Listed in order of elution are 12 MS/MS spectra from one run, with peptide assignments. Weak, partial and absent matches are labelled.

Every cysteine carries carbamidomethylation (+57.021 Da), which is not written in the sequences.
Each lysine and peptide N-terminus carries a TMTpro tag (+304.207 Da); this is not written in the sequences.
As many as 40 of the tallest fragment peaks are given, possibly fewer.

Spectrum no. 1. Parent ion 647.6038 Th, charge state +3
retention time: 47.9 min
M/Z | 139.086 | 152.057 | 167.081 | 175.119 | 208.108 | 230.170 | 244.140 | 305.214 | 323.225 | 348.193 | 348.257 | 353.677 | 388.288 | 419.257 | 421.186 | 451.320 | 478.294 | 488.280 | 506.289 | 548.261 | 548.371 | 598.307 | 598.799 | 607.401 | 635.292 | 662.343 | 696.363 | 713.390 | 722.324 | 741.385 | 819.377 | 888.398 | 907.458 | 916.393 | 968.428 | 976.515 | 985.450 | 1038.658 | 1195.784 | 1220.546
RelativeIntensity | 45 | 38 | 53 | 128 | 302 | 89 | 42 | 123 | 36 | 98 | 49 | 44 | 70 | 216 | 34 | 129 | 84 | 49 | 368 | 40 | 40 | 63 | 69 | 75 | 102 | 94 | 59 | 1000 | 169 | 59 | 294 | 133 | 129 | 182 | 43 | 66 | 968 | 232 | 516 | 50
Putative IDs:
1. NSSS[Phospho]PPS[Phospho]PSSMNQR picked at isotope +1 - 80%
2. NSS[Phospho]SPPS[Phospho]PSSMNQR picked at isotope +1 - 10%
The fragments leave the site open.
Observed mass: 1939.790 Da (M+1 peak)
Matched peaks, assuming the first:
985.45  y9-H3PO4
506.29  b2
819.38  y7
419.26  b1
722.32  y6
888.40  y8-H3PO4
175.12  y1
305.21  tag ion
635.29  y5
662.34  b4-H3PO4
478.29  a2
488.28  b2-H2O
548.26  y4

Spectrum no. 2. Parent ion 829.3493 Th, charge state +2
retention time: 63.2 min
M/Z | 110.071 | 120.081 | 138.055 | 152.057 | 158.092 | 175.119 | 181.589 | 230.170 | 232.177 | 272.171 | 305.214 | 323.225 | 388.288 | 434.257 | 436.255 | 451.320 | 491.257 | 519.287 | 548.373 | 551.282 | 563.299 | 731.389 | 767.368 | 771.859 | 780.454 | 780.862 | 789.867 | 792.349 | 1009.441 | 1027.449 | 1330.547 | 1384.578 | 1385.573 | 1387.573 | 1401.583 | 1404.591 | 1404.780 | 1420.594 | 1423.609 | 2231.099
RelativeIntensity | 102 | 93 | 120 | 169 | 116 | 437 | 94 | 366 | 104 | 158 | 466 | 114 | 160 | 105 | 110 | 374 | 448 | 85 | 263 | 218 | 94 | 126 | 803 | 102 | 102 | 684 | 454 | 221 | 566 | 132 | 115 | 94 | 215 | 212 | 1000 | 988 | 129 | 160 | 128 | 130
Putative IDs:
1. MDGS[Phospho]DFESTGAR picked at isotope +1 - 90%
Chemical formula: C58[13C]7H103N16[15N]2O28PS
Calculated mass: 1655.6823 Da
Bond coverage: 5 of 11
Observed mass: 1656.684 Da (M+1 peak)
Matched peaks:
767.37  y7
305.21  tag ion
491.26  y5
175.12  y1
792.35  b5-H3PO4
551.28  b2
158.09  y1-NH3
436.26  b1
120.08  imm F

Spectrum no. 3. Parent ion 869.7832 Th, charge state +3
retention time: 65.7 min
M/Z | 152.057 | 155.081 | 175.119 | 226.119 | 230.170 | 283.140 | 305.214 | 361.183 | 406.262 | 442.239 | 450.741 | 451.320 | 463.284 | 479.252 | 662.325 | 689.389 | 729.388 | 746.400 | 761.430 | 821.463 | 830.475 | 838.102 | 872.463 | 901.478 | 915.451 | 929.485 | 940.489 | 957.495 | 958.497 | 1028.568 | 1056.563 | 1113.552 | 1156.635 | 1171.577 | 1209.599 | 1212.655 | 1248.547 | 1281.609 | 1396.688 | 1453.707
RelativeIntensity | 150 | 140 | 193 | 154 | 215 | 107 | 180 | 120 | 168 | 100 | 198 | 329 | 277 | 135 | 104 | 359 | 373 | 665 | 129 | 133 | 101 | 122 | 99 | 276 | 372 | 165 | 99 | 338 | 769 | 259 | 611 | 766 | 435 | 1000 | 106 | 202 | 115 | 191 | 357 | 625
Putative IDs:
1. TGP[Oxidation]P[Oxidation]GPGGVVGPQGPTGETGPIGER - 70%
2. another sequence or form - 30%
Observed mass: 2606.328 Da
Matched peaks:
1113.55  y11
746.40  b5
1056.56  b9
729.39  y7
915.45  y9
957.50  b8
463.28  b2
1028.57  a9
1212.66  b11
175.12  y1
1281.61  y13-NH3
305.21  tag ion
406.26  b1
226.12  PQ internal
155.08  GP internal
361.18  y3
283.14  GPQ internal

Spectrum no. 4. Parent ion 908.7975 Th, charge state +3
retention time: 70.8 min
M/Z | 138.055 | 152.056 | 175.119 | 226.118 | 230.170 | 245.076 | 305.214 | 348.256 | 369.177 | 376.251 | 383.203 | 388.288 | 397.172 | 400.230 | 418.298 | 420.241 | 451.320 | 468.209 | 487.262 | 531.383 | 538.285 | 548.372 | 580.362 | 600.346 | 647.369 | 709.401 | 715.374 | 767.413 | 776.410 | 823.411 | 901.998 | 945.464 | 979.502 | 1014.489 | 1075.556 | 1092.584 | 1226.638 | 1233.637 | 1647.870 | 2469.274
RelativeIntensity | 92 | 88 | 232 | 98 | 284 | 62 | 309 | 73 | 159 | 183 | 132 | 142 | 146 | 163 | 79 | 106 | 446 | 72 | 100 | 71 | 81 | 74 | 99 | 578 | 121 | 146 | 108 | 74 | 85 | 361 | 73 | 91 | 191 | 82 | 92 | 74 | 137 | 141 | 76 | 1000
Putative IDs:
1. ASSSADVGISKS[Phospho]TEDLSPQR picked at isotope +1 - 80%
2. ASSSADVGIS[Phospho]KSTEDLSPQR picked at isotope +1 - 15%
The fragments leave the site open.
Observed mass: 2723.371 Da (M+1 peak)
Matched peaks, assuming the first:
600.35  y5
823.41  b6
305.21  tag ion
175.12  y1
979.50  b8
376.25  b1
400.23  y3
383.20  y3-NH3
715.37  y6
487.26  y4
945.46  y8
1014.49  y9-H3PO4
1092.58  b9
767.41  y11-H3PO4^2+
902.00  y14-H3PO4^2+
348.26  a1

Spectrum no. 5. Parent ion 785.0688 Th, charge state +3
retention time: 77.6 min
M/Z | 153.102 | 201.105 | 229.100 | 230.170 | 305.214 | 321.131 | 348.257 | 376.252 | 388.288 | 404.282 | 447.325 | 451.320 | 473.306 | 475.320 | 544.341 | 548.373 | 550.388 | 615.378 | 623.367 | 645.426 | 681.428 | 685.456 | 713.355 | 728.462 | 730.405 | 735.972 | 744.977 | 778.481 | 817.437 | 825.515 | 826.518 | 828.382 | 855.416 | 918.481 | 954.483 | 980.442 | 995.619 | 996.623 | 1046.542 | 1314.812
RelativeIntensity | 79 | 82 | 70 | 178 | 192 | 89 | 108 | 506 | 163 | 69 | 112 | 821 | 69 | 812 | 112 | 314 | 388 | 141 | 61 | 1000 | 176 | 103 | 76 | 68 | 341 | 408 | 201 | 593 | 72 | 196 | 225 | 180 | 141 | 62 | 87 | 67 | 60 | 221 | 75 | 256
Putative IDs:
1. VS[Phospho]AADSTQVDGGTPMVK picked at isotope +2 - 99%
Chemical formula: C84[13C]14H166N21[15N]4O36PS
Calculated mass: 2350.1737 Da
Bond coverage: 7 of 16
Observed mass: 2352.185 Da (M+2 peak)
Matched peaks:
451.32  y1
778.48  y4
550.39  y2
730.41  b5-H3PO4
305.21  tag ion
828.38  b5
681.43  y3
615.38  b4-H3PO4
544.34  b3-H3PO4
713.36  b4
1046.54  b8-H3PO4
817.44  b6-H3PO4
404.28  b1
473.31  b2-H3PO4
918.48  b7-H3PO4

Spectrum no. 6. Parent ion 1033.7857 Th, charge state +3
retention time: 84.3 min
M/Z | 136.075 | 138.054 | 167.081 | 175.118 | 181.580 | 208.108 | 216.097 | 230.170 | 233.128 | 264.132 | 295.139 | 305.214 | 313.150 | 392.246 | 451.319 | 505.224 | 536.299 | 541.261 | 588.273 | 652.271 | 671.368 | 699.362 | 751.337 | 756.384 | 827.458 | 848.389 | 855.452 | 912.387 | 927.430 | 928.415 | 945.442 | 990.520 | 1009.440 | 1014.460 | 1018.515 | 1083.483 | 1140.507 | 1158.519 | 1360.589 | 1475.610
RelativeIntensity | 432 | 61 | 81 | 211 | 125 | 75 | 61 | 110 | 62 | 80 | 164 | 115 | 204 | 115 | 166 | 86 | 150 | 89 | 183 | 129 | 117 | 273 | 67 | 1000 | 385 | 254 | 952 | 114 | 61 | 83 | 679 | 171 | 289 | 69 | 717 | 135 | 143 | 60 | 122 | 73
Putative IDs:
1. SSGYGVYPS[Phospho]QLN[Deamidated]GYGSSPPYSQM[Oxidation]DR picked at isotope +1 - 80%
2. SSGYGVYPS[Phospho]Q[Deamidated]LNGYGSSPPYSQM[Oxidation]DR picked at isotope +1 - 5%
Observed mass: 3098.335 Da (M+1 peak)
Matched peaks, assuming the first:
756.38  b5
855.45  b6
1018.52  b7
945.44  y8-CH4SO
136.08  imm Y
827.46  a6
1009.44  y8
699.36  b4
848.39  y7-CH4SO
175.12  y1
588.27  y5-CH4SO
990.52  a7
536.30  b3
652.27  y5
671.37  a4
392.25  b1
305.21  tag ion
912.39  y7
505.22  y8^2+
751.34  y6-CH4SO
216.10  SQ internal

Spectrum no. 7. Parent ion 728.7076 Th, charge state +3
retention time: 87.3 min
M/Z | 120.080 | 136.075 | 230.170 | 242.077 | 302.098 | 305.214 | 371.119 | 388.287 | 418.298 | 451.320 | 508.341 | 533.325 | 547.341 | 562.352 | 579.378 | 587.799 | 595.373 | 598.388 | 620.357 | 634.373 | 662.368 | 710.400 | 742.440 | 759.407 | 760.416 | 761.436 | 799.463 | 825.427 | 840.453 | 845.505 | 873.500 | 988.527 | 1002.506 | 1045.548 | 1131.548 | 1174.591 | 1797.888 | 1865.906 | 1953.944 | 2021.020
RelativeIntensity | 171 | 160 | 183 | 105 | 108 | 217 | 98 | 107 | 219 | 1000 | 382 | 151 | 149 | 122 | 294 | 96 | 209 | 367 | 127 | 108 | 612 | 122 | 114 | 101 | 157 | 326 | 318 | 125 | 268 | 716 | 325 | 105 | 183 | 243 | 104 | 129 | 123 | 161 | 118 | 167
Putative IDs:
1. IDSAS[Phospho]LN[Deamidated]GELGYQK - 90%
Chemical formula: C80[13C]14H153N18[15N]4O34P
Calculated mass: 2183.1008 Da
Bond coverage: 7 of 13
Observed mass: 2183.101 Da
Matched peaks:
451.32  y1
873.50  b6-H3PO4
799.46  y4
579.38  y2
1045.55  b8-H3PO4
418.30  b1
305.21  tag ion
136.08  imm Y
760.42  b5-H3PO4
533.33  b2
1174.59  b9-H3PO4
620.36  b3
562.35  y2-NH3
742.44  y3
302.10  N[Deamidated]GE internal
988.53  b7-H3PO4

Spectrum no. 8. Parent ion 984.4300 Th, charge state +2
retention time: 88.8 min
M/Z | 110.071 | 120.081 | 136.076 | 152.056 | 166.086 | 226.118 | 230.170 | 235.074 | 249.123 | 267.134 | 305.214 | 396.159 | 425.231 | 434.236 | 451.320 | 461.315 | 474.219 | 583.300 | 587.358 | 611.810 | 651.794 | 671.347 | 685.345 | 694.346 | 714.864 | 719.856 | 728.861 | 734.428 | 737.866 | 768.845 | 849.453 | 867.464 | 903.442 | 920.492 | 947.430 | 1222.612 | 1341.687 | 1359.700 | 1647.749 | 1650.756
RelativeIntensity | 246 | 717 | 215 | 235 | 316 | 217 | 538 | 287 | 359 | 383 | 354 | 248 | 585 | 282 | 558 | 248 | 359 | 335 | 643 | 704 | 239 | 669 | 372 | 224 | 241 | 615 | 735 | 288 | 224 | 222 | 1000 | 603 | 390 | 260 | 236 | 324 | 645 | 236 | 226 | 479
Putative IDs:
1. RGS[Phospho]FDATGSGFSM[Oxidation]TF - 95%
Chemical formula: C76[13C]7H124N19[15N]2O30PS
Calculated mass: 1966.8457 Da
Bond coverage: 4 of 14
Observed mass: 1966.845 Da
Matched peaks:
849.45  b5-H3PO4
728.86  b12-H3PO4^2+
120.08  imm F
611.81  b10-H3PO4^2+
587.36  b3-H3PO4
267.13  y2
249.12  y2-H2O
305.21  tag ion
583.30  b9-H3PO4^2+
1222.61  b10-H3PO4
166.09  y1
734.43  b4-H3PO4
235.07  SM[Oxidation] internal
920.49  b6-H3PO4
396.16  y3-H2O
461.32  b1
651.79  b10-H2O^2+
947.43  b5
768.85  b12-H2O^2+

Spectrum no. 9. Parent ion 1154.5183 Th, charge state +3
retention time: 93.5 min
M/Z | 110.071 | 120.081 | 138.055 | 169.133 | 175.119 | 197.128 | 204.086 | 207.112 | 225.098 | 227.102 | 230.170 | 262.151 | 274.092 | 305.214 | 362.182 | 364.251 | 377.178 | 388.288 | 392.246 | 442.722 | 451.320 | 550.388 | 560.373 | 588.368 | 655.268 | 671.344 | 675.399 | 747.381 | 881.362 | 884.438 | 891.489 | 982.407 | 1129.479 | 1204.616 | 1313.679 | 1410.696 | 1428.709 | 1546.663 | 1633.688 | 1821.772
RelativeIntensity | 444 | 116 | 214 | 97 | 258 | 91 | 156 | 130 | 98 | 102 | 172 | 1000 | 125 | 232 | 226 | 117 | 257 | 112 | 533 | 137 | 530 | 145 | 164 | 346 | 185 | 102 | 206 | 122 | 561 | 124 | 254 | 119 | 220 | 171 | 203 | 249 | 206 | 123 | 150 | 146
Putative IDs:
1. SPVSFS[Phospho]PTDHSLSTSSGSSVFTPEYDDSR picked at isotope +1 - 95%
Chemical formula: C139[13C]7H220N35[15N]2O58P
Calculated mass: 3459.5316 Da
Bond coverage: 13 of 28
Observed mass: 3460.533 Da (M+1 peak)
Matched peaks:
262.15  y2
881.36  y7
392.25  b1
110.07  imm H
588.37  b3
175.12  y1
377.18  y3
891.49  b6-H3PO4
305.21  tag ion
1129.48  y9
675.40  b4
1428.71  b11-H3PO4
655.27  y5
1204.62  b9-H3PO4
560.37  a3
1633.69  y15
1821.77  y17
1546.66  y14
982.41  y8
364.25  a1
120.08  imm F
227.10  PE internal
671.34  b10-H3PO4^2+
225.10  HS internal
169.13  PV-CO internal
197.13  PV internal

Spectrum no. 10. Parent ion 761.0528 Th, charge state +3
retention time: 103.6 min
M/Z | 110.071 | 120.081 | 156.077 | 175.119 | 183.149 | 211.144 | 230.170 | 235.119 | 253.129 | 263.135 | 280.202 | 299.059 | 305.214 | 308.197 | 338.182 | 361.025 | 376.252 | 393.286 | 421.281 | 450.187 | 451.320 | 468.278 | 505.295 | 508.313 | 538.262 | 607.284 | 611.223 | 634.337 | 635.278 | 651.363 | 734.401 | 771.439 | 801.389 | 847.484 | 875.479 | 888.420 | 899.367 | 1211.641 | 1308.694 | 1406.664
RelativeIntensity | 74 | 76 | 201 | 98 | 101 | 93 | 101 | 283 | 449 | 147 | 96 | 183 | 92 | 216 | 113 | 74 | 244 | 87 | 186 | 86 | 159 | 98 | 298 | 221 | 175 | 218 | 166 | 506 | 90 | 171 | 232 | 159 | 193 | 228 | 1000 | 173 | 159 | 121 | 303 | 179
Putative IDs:
1. AEEQLPPLLSPPS[Phospho]PSTPH - 95%
Chemical formula: C93[13C]7H159N22[15N]2O34P
Calculated mass: 2280.1364 Da
Bond coverage: 8 of 17
Observed mass: 2280.137 Da
Matched peaks:
875.48  b5
634.34  b3
253.13  y2
1308.69  y13-H3PO4
505.30  b2
235.12  y2-H2O
376.25  b1
847.48  a5
508.31  PPLLS internal
607.28  y6-H3PO4
308.20  LPP internal
156.08  y1
801.39  y8-H3PO4
421.28  LPPL internal
1406.66  y13
538.26  y5
888.42  y9-H3PO4
899.37  y8
1211.64  y12-H3PO4
183.15  LP-CO internal
211.14  LP internal
305.21  tag ion
450.19  y8^2+
110.07  imm H

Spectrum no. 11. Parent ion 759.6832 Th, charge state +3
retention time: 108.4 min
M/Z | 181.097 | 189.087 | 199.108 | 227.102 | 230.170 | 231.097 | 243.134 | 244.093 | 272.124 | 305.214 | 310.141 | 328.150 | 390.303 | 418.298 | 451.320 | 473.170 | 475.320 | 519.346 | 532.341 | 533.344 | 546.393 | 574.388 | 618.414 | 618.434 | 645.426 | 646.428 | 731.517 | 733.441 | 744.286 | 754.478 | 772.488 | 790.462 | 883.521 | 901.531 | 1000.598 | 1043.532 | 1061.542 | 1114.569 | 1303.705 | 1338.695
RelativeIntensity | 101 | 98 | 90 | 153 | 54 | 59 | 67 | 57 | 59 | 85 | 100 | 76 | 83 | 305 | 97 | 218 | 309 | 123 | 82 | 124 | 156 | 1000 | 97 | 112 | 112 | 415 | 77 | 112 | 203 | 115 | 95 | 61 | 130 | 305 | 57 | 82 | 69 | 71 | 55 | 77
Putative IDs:
1. LGVPTEVSTDIPEMDTS[Phospho]T picked at isotope +1 - 45%
2. LGVPTEVSTDIPEMDT[Phospho]ST picked at isotope +1 - 25%
3. another sequence or form - 30%
The fragments leave the site open.
Observed mass: 2276.028 Da (M+1 peak)
Matched peaks, assuming the first:
574.39  b3
475.32  b2
418.30  b1
901.53  b6
473.17  PEMD internal
546.39  a3
227.10  PE internal
883.52  b6-H2O
754.48  b5-H2O
181.10  PT-H2O internal
310.14  PTE-H2O internal
189.09  y2-H3PO4
772.49  b5
199.11  PT internal
305.21  tag ion
390.30  a1
328.15  PTE internal
231.10  TE internal
1000.60  b7
1303.71  b10

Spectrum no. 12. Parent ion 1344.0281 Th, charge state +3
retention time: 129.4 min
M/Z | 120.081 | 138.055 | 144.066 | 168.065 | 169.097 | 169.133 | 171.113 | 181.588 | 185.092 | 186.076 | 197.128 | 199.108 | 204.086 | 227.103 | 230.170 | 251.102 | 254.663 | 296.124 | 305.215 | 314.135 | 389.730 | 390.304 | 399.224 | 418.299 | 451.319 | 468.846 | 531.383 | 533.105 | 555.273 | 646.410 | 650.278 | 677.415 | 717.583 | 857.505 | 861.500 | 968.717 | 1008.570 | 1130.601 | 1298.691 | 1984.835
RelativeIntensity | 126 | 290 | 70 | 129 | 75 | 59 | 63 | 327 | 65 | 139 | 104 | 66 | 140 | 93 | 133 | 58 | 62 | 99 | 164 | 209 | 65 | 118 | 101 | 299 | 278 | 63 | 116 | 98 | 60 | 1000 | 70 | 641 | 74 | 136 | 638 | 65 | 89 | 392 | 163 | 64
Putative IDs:
1. ILDPNSGEPAPVLSS[Phospho]PTPTDLSTFLSFPSPEK picked at isotope +1 - 30%
2. ILDPNSGEPAPVLSSPTPTDLSTFLS[Phospho]FPSPEK picked at isotope +1 - 20%
3. ILDPNSGEPAPVLSSPT[Phospho]PTDLSTFLSFPSPEK picked at isotope +1 - 15%
4. ILDPNSGEPAPVLS[Phospho]SPTPTDLSTFLSFPSPEK picked at isotope +1 - 10%
5. another sequence or form - 25%
The fragments leave the site open.
Observed mass: 4029.062 Da (M+1 peak)
Matched peaks, assuming the first:
646.41  b3
677.42  y3
861.50  y5
1130.60  b8
418.30  b1
451.32  y1
314.14  PTD internal
305.22  tag ion
1298.69  b10
857.51  b5
120.08  imm F
390.30  a1
531.38  b2
197.13  PV internal
296.12  PTD-H2O internal
227.10  EP internal
1008.57  y6
169.10  PA internal
199.11  PT internal
185.09  PS internal
171.11  PT-CO internal
169.13  PV-CO internal

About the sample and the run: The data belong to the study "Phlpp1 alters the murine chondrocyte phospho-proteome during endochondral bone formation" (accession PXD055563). Organism(s): Mus musculus. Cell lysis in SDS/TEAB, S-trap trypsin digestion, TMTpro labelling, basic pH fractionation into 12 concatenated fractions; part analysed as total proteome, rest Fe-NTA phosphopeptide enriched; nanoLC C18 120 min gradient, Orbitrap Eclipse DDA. Sample conditions: material: chondrocytes; extract: phosphopeptide enriched (Fe-NTA); fraction: 05. The proteins were cleaved with trypsin.